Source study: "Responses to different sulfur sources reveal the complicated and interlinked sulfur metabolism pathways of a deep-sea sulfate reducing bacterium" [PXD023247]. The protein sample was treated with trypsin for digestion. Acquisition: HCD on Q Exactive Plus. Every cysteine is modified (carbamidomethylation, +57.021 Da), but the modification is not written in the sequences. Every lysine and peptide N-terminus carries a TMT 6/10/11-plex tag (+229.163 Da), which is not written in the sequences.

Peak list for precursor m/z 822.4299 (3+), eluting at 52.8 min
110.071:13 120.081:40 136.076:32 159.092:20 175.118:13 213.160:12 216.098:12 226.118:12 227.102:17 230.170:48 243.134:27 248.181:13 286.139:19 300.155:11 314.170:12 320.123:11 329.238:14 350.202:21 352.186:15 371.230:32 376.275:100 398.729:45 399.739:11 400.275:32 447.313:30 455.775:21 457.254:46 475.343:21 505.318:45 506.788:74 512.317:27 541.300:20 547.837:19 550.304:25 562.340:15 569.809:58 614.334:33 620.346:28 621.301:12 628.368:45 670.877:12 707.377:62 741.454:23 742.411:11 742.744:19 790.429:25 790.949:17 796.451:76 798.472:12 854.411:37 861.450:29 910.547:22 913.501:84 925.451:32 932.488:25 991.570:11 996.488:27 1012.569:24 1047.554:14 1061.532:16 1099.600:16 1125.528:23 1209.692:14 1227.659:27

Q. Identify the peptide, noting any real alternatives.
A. VAPMLGDVSGALEAAM(ox)SDEK (confident, 99%)

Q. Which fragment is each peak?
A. 216.098 = SGA internal | 230.170 = cleaved tag | 286.139 = LGD internal | 314.170 = ALE internal | 329.238 = b1 | 376.275 = y1 | 400.275 = b2 | 505.318 = y2 | 620.346 = y3 | 628.368 = b4 | 707.377 = y4 | 741.454 = b5 | 798.472 = b6 | 854.411 = y5 | 861.450 = y6-CH4SO | 913.501 = b7 | 925.451 = y6 | 932.488 = y7-CH4SO | 996.488 = y7 | 1012.569 = b8 | 1061.532 = y8-CH4SO | 1099.600 = b9 | 1125.528 = y8 | 1227.659 = b11
Probably co-isolated: ILPEEVLADYTVVPHDAK [z=3] - 447.313 = y2 | 562.340 = y3 | 796.451 = y5 | 910.547 = b6 | 1209.692 = b9